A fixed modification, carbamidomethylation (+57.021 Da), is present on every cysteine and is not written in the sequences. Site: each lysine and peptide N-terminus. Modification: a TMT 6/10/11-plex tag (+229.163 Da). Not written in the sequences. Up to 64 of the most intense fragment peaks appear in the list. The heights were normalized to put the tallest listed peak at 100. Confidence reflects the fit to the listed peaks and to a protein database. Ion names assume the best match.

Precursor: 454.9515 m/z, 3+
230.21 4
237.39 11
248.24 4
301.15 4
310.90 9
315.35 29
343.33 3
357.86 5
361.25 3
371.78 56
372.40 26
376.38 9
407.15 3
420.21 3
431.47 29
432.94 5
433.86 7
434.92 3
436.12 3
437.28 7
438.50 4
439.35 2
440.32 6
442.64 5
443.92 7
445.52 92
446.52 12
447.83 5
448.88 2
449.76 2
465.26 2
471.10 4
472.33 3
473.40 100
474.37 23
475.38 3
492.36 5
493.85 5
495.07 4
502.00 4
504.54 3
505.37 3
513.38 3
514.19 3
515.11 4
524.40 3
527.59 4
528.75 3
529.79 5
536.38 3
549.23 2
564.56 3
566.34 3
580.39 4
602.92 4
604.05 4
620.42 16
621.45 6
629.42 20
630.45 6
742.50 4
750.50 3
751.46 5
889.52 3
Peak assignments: y3²⁺ (310.90), b4²⁺ (371.78), y1 (376.38), y5²⁺ (445.52), y3 (620.42), y3 iso1 (621.45)
Ranked matches:
  M[+15.9949]PRIMIK, 35%
  YVHLFPK at M+1, 25%
  something unlisted, 40%
More than one peptide fits the precursor and some of the fragments.
Precursor neutral mass: 1361.833 Da

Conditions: Sample origin: Homo sapiens. Digestion of the proteins employed trypsin. Measured on Orbitrap Fusion (CID). Low-resolution MS/MS; allow 0.5 m/z on fragment masses.